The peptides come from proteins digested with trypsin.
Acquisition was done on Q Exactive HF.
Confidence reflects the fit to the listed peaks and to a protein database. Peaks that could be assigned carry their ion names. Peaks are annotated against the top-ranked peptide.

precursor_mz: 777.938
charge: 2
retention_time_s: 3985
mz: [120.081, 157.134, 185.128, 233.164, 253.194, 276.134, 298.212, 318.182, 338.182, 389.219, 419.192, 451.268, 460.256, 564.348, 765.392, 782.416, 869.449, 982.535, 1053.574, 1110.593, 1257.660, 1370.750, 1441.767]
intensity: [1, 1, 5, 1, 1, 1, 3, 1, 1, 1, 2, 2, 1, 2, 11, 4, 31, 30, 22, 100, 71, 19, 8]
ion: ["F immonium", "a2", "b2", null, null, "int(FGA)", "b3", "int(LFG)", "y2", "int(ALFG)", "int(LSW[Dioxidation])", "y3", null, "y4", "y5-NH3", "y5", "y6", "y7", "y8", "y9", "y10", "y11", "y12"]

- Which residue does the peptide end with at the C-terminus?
  Arginine, symbol R.

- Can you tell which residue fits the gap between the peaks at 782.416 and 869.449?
  The separation is 87.033, consistent with serine (S) at residue mass 87.032.

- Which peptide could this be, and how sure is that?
  IALFGALSW[Dioxidation]ILYR
Certainty: good

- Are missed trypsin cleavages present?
  There are none.

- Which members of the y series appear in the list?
  y2, y3, y4, y5, y6, y7, y8, y9, y10, y11 and y12.

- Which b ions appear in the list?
  b2 and b3.